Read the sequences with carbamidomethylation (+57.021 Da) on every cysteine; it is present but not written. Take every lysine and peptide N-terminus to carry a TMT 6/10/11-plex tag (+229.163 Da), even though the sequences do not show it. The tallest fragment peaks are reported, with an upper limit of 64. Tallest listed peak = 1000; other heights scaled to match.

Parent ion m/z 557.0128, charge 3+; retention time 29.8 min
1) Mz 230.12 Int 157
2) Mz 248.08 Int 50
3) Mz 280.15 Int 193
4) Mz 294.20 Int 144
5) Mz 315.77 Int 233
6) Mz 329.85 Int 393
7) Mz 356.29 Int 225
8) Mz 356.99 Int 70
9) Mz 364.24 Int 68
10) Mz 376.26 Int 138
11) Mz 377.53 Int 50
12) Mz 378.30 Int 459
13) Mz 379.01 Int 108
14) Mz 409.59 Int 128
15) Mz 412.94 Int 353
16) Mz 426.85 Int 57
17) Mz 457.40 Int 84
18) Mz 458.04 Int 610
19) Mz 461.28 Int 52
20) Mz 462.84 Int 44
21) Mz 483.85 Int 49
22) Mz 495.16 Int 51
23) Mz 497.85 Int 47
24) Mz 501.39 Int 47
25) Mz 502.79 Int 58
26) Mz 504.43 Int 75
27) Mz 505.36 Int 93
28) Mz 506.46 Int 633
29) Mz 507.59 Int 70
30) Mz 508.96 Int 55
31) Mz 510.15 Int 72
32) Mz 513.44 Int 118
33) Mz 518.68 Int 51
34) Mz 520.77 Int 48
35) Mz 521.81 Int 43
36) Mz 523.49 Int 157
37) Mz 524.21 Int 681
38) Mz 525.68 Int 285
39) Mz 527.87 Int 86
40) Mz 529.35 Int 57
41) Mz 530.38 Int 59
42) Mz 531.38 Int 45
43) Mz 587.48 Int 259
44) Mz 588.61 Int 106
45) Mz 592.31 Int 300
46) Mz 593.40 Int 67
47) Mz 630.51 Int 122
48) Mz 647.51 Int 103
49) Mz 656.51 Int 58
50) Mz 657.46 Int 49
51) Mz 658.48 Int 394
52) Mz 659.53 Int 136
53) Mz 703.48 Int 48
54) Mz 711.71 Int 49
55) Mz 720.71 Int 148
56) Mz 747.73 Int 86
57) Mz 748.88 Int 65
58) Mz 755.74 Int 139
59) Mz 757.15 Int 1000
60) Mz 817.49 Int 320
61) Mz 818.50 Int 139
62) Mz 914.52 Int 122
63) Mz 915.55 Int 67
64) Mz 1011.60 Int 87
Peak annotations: y1 +K = 376.26; y2 +E = 505.36; y3 +S = 592.31; y5 +PQ = 817.49; y5(2+) = 409.59; y6 +P = 914.52; y6(2+) = 458.04; y7 +P = 1011.60; y7(2+) = 506.46; b1 +K = 587.48; b1(2+) = 294.20; b2 +A = 658.48; b2(2+) = 329.85; b3(2+) +P = 378.30; b4(2+) +P = 426.85; b8(2+) = 647.51; b6-H2O(2+) = 530.38; a2 = 630.51; b1 M+1 = 588.61; y3 M+1 = 593.40; b2 M+1 = 659.53; y5 M+1 = 818.50; y6 M+1 = 915.55
Peptide: KAPPPQSEK
Confidence: high, 99%
PTMs: only the fixed ones; Formula: C67[13C]12H132N15[15N]3O20; Calculated mass: 1668.0179 Da; Matched intensity: 48%; Cleavages seen: 7 of 8; Protein match: GYF domain-containing protein (PECAL_4P20130, A0A8J2SWM6); Location: 179-187; Species: Pelagomonas calceolata; Observed mass: 1668.017 Da; Order taken from the database: P5-Q6

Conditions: This sample is of Pelagomonas calceolata origin. The sample: strain: CCMP1756; material: cells; medium: Aquil synthetic seawater; mixed conditions: iron replete, deplete and resupply at high and low light, day and night, plus pooled reference; fraction: 3. The sample was digested using trypsin. Mass spectrometer LTQ Orbitrap Velos, fragmentation CID. Expect fragment mass errors of up to 0.5 m/z.